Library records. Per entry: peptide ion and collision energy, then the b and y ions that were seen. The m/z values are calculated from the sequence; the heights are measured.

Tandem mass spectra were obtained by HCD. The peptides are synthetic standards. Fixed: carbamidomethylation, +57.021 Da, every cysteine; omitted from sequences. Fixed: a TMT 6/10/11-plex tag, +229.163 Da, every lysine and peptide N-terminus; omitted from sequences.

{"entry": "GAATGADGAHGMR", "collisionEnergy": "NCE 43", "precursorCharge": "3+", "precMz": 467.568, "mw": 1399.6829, "ms2": [[175.119, 0.43, "y1"], [250.624, 0.55, "y4²⁺"], [286.142, 0.04, "y5²⁺"], [287.192, 0.22, "b1"], [306.159, 0.08, "y2"], [314.653, 0.09, "y6²⁺"], [358.229, 1.00, "b2"], [363.181, 0.89, "y3"], [372.166, 0.03, "y7²⁺"], [429.266, 0.78, "b3"], [500.240, 0.41, "y4"], [530.314, 0.39, "b4"], [571.277, 0.10, "y5"], [587.335, 0.67, "b5"], [628.298, 0.38, "y6"], [658.372, 0.11, "b6"], [743.325, 0.17, "y7"], [773.399, 0.13, "b7"], [814.362, 0.03, "y8"], [830.421, 0.10, "b8"], [871.384, 0.05, "y9"], [901.458, 0.03, "b9"], [972.432, 0.01, "y10"]]}

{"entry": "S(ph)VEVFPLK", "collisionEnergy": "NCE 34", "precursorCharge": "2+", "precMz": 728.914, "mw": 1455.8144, "ms2": [[376.276, 0.81, "y1"], [397.169, 0.25, "b1"], [489.360, 0.10, "y2"], [586.413, 1.00, "y3"], [625.280, 0.22, "b3"], [724.348, 0.28, "b4"], [733.481, 0.65, "y4"], [832.549, 0.17, "y5"], [871.416, 0.17, "b5"], [961.592, 0.20, "y6"], [1060.660, 0.15, "y7"]]}

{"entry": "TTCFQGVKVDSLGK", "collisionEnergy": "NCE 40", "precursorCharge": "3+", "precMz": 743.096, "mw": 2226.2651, "ms2": [[331.218, 0.40, "b1"], [376.276, 0.94, "y1"], [432.266, 0.18, "b2"], [433.297, 0.60, "y2"], [546.381, 0.33, "y3"], [592.296, 0.38, "b3"], [602.887, 0.18, "y7²⁺"], [633.413, 1.00, "y4"], [652.421, 0.06, "y8²⁺"], [680.932, 0.21, "y9²⁺"], [690.889, 0.35, "b8²⁺"], [739.365, 0.23, "b4"], [740.423, 0.10, "b9²⁺"], [744.961, 0.09, "y10²⁺"], [748.440, 0.49, "y5"], [797.937, 0.61, "b10²⁺"], [818.495, 0.11, "y11²⁺"], [841.453, 0.13, "b11²⁺"], [847.509, 0.47, "y6"], [867.423, 0.36, "b5"], [897.995, 0.05, "b12²⁺"], [898.511, 0.17, "y12²⁺"], [924.445, 0.45, "b6"], [926.506, 0.04, "b13²⁺"], [949.034, 0.14, "y13²⁺"], [1023.513, 0.31, "b7"], [1204.767, 0.17, "y7"], [1360.856, 0.09, "y9"], [1380.771, 0.04, "b8"], [1479.839, 0.06, "b9"]]}

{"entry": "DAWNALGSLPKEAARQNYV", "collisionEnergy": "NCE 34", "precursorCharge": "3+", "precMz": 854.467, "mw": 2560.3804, "ms2": [[345.197, 0.58, "b1"], [416.234, 0.35, "b2"], [602.314, 0.26, "b3"], [679.352, 0.10, "y5"], [702.893, 0.77, "y10²⁺"], [716.357, 0.42, "b4"], [750.389, 0.06, "y6"], [759.435, 0.23, "y11²⁺"], [787.394, 0.61, "b5"], [802.952, 0.13, "y12²⁺"], [821.426, 1.00, "y7"], [831.462, 0.29, "y13²⁺"], [870.988, 0.32, "b12²⁺"], [888.004, 0.13, "y14²⁺"], [900.478, 0.23, "b6"], [906.506, 0.13, "b13²⁺"], [923.523, 0.16, "y15²⁺"], [942.025, 0.10, "b14²⁺"], [950.469, 0.13, "y8"], [957.499, 0.16, "b7"], [980.544, 0.10, "y16²⁺"], [1020.076, 0.10, "b15²⁺"], [1044.531, 0.23, "b8"], [1073.584, 0.10, "y17²⁺"], [1109.103, 0.23, "y18²⁺"], [1157.615, 0.13, "b9"], [1404.780, 0.35, "y10"], [1661.917, 0.10, "y13"]]}

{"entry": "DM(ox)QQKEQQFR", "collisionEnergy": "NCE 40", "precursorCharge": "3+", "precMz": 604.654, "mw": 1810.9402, "ms2": [[175.119, 1.00, "y1"], [322.187, 0.17, "y2"], [345.197, 0.81, "b1"], [450.246, 0.12, "y3"], [492.233, 0.06, "b2"], [532.806, 0.12, "y6²⁺"], [553.307, 0.09, "b5²⁺"], [578.305, 0.50, "y4"], [596.835, 0.12, "y7²⁺"], [617.829, 0.11, "b6²⁺"], [620.291, 0.05, "b3"], [660.865, 0.31, "y8²⁺"], [681.858, 0.09, "b7²⁺"], [707.347, 0.20, "y5"], [734.382, 0.03, "y9²⁺"], [745.887, 0.06, "b8²⁺"], [748.350, 0.03, "b4"], [819.422, 0.05, "b9²⁺"], [1064.605, 0.05, "y6"], [1192.664, 0.02, "y7"]]}

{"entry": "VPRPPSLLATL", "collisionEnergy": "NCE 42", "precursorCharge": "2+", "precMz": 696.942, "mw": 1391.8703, "ms2": [[132.102, 0.17, "y1"], [233.150, 0.51, "y2"], [304.187, 0.03, "y3"], [329.239, 1.00, "b1"], [388.753, 0.02, "b5²⁺"], [417.271, 0.02, "y4"], [432.269, 0.21, "b6²⁺"], [488.811, 0.43, "b7²⁺"], [545.353, 0.53, "b8²⁺"], [580.871, 0.36, "b9²⁺"], [582.393, 0.11, "b3"], [617.387, 0.24, "y6"], [631.395, 0.11, "b10²⁺"], [714.440, 0.01, "y7"], [811.492, 0.22, "y8"], [863.530, 0.04, "b6"], [967.594, 0.01, "y9"], [976.614, 0.11, "b7"], [1064.646, 0.53, "y10"], [1089.698, 0.06, "b8"], [1160.735, 0.04, "b9"]]}